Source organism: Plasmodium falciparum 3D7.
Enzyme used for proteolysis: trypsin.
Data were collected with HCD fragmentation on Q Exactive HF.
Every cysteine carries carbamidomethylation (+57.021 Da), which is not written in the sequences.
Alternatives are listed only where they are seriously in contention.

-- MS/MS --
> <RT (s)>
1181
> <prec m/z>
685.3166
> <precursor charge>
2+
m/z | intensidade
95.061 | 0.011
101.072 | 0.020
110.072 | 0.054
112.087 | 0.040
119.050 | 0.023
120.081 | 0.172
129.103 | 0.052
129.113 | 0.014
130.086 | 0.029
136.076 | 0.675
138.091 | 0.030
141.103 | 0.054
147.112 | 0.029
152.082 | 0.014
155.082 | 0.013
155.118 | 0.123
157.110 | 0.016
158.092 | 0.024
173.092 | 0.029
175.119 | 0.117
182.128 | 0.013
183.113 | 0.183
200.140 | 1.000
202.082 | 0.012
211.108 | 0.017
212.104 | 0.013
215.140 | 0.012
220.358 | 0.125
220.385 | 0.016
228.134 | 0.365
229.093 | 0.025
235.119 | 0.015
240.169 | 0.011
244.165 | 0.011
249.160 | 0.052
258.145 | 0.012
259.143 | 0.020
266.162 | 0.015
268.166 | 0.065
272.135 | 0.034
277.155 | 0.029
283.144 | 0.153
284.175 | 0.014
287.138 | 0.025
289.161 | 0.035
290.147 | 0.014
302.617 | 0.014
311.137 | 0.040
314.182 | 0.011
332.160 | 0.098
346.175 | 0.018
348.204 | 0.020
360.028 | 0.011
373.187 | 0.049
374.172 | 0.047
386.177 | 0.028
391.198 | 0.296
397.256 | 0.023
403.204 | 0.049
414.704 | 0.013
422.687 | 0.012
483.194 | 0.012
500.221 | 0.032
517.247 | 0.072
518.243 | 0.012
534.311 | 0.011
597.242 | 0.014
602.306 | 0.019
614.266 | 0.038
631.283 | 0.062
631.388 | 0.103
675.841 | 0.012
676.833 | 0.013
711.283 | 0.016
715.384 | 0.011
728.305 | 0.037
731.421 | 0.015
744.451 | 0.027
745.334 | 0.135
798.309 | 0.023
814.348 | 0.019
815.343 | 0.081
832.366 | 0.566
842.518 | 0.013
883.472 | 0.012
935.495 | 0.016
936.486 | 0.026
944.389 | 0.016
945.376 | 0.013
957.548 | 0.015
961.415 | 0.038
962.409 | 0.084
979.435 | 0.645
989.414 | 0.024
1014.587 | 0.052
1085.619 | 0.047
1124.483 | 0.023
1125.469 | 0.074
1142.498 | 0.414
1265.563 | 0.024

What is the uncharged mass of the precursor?
The value is 1368.619 Da, the product of (m/z − 1.00728) and 2.

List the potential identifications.
NLYFSNNNNNR [99%]

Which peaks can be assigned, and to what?
112.087 is imm. R-NH3; 120.081 is imm. F; 129.113 is imm. R; 136.076 is imm. Y; 157.110 is y1-H2O; 158.092 is y1-NH3; 175.119 is y1; 200.140 is a2; 202.082 is int SN; 211.108 is b2-NH3; 228.134 is b2; 229.093 is int NN; 249.160 is int LY-CO; 272.135 is y2-NH3; 277.155 is int LY; 283.144 is int YF-CO; 289.161 is y2; 311.137 is int YF; 373.187 is b3-H2O; 374.172 is b3-NH3; 386.177 is y3-NH3; 391.198 is b3; 403.204 is y3; 500.221 is y4-NH3; 517.247 is y4; 614.266 is y5-NH3; 728.305 is y6-NH3; 745.334 is y6; 814.348 is y7-H2O; 815.343 is y7-NH3; 832.366 is y7; 961.415 is y8-H2O; 962.409 is y8-NH3; 979.435 is y8; 1124.483 is y9-H2O; 1125.469 is y9-NH3; 1142.498 is y9

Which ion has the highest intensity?
Peak at m/z 200.140, assigned a2: the first 2 residues (NL), charge 1+, minus CO.

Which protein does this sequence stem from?
Ubiquitin-like protein, putative (PF3D7_0922100, Q8I2T2), residues 942 to 952.

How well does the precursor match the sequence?
The m/z calculates to 685.3158, so the error is +1.1 ppm.

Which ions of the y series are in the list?
y1, y2, y3, y4, y6, y7, y8 and y9.